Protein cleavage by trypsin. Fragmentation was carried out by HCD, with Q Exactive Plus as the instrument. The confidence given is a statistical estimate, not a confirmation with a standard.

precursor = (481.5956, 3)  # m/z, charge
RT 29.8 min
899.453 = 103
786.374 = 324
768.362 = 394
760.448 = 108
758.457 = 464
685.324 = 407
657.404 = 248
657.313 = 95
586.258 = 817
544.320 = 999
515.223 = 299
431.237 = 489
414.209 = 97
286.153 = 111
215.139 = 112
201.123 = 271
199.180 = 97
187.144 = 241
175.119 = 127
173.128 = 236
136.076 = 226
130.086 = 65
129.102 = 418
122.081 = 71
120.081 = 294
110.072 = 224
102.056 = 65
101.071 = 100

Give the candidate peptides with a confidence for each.
1. NRDEAVTLLQQR [almost certain]

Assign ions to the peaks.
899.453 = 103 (b8)
786.374 = 324 (b7)
768.362 = 394 (b7-H2O)
760.448 = 108 (?)
758.457 = 464 (y6)
685.324 = 407 (b6)
657.404 = 248 (y5)
657.313 = 95 (?)
586.258 = 817 (b5)
544.320 = 999 (y4)
515.223 = 299 (b4)
431.237 = 489 (y3)
414.209 = 97 (y3-NH3)
286.153 = 111 (y2-NH3)
215.139 = 112 (TL internal)
201.123 = 271 (VT internal)
199.180 = 97 (?)
187.144 = 241 (TL-CO internal)
175.119 = 127 (y1)
173.128 = 236 (VT-CO internal)
136.076 = 226 (?)
130.086 = 65 (?)
129.102 = 418 (?)
122.081 = 71 (?)
120.081 = 294 (?)
110.072 = 224 (?)
102.056 = 65 (E immonium)
101.071 = 100 (Q immonium)

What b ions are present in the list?
b4, b5, b6, b7 and b8.

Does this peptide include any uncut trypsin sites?
Uncut after R2; total 1.

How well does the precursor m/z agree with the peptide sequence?
Theory gives m/z 481.5952; the error is then +0.9 ppm.